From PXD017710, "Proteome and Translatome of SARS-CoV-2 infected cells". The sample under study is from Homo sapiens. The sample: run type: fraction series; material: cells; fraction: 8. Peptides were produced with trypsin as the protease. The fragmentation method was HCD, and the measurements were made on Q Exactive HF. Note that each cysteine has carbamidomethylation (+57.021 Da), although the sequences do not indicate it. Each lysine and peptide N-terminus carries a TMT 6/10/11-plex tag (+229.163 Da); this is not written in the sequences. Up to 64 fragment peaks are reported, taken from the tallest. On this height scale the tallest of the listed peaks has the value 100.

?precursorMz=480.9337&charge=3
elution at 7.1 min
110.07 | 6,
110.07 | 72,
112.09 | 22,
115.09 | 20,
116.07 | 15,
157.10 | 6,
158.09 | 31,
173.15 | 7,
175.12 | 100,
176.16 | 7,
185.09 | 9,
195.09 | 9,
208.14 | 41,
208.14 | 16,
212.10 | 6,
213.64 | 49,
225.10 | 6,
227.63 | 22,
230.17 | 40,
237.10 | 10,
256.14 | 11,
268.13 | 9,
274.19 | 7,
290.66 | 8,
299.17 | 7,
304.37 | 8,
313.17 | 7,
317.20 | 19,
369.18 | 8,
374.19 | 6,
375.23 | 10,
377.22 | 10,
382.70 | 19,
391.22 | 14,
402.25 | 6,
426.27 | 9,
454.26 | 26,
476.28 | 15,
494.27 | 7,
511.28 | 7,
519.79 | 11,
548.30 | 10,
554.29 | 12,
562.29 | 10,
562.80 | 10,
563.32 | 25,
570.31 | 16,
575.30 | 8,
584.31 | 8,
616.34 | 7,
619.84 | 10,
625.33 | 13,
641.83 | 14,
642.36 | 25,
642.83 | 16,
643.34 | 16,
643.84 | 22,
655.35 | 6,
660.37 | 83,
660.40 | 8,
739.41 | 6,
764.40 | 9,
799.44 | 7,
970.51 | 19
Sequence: SHGNRPSTTVR
Confidence in the match: 0.99
Intensity explained: 65%; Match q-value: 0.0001
Assigned peaks:
* 175.12 = y1
* 660.37 = y6
* 110.07 = H immonium
* 230.17 = intact tag
* 158.09 = y1-NH3
* 454.26 = b2
* 642.36 = y6-H2O
* 563.32 = y5
* 227.63 = b2^2
* 112.09 = R-NH3 immonium
* 317.20 = b1
* 970.51 = y9-NH3
* 382.70 = b5-NH3^2
* 643.34 = y6-NH3
* 476.28 = y4
* 391.22 = b5^2
* 625.33 = b4
* 554.29 = y10-NH3^2
* 256.14 = b3^2
* 562.80 = y10^2
* 375.23 = y3
* 764.40 = b5-NH3
* 195.09 = internal-HG
* 185.09 = internal-PS
* 426.27 = a2
* 584.31 = b9^2
* 575.30 = b9-H2O^2
* 511.28 = b3
* 274.19 = y2
* 799.44 = y7-NH3
* 494.27 = y9^2
* 313.17 = b4^2
* 157.10 = internal-PS-CO